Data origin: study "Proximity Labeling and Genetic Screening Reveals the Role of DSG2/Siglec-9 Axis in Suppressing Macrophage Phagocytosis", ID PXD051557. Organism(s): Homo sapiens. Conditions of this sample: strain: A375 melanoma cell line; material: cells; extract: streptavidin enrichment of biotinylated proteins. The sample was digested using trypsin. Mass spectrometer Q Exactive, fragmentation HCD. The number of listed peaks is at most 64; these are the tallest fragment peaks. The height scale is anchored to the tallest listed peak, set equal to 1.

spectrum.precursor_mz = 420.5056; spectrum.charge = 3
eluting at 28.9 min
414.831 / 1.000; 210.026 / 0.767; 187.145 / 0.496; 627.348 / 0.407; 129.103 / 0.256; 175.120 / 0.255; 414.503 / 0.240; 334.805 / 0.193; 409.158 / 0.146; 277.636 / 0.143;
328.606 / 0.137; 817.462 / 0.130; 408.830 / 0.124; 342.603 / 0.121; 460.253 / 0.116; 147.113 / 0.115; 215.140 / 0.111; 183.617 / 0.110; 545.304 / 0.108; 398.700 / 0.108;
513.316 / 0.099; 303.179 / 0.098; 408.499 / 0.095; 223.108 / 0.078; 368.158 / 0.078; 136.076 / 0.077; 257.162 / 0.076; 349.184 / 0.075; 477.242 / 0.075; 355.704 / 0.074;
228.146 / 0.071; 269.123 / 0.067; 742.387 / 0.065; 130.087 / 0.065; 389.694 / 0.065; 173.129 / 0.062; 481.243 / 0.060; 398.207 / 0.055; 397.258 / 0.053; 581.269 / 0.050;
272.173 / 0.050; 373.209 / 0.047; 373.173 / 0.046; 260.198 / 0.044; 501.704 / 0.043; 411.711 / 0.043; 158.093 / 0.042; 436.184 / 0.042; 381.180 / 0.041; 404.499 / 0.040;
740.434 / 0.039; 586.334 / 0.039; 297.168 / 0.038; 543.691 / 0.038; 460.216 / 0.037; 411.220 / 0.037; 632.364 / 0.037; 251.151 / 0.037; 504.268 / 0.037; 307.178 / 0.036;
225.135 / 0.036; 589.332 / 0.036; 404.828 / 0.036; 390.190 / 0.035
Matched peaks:
175.120: y1 +R
349.184: y3 +SS
477.242: y4 +Q
436.184: y7^2 +QE[Cation:Ca]V
501.704: y8^2 +M
334.805: y8^3
158.093: y1-NH3
460.216: y4-NH3
414.503: precursor-H2O^3
414.831: precursor-NH3^3
Peptide call: QEMQEVQSSR and a calcium ion in place of two protons (+37.947 Da), position not fixed by the fragments - 45% or something unlisted - 55%
Measured neutral mass: 1258.495 Da